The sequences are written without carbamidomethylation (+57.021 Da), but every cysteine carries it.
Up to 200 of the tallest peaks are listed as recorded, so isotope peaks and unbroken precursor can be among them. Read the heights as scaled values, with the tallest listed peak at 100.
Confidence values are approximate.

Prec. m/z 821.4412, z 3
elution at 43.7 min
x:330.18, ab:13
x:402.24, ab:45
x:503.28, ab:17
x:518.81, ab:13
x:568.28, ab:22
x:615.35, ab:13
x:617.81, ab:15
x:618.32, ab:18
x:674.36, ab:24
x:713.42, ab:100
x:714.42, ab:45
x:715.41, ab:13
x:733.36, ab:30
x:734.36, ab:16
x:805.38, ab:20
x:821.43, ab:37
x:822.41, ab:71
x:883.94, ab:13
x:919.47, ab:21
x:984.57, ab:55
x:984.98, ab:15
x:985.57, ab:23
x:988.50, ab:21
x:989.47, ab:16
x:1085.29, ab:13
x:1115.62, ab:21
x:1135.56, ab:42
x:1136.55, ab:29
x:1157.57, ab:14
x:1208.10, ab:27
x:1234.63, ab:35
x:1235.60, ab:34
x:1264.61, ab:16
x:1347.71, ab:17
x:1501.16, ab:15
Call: LPEYMVPSAFVLMGTLPLTPTGK
Reliability: highly likely, 90%
Mods: none; Explained intensity: 50%; Cleavages seen: 9 of 22; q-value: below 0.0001; Species: Myxococcus xanthus; Neutral mass: 2461.302 Da; Order not fixed by the main ion series: L1-V6, P7-A9, G14-L16, P17-L18, P20-K23
Fragment annotation: 402.24 y4, 503.28 y5, 713.42 y7, 714.42 y7 M+1, 733.36 b6, 734.36 b6 M+1, 984.57 y10, 985.57 y10 M+1, 988.50 b9, 1115.62 y11, 1135.56 b10, 1234.63 b11, 1347.71 b12

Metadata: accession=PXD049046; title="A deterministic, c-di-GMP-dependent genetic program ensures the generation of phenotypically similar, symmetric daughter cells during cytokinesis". The sample derives from Myxococcus xanthus. Recorded for this sample: material: cells; treatment: biotin 100 µM and cephalexin 35 µg/ml; time: 4 h; medium: 1% CTT liquid medium; extract: streptavidin enrichment of biotinylated proteins, on-bead tryptic digest. Digestion was done with trypsin. Mass spectrometer Orbitrap Exploris 480, fragmentation HCD.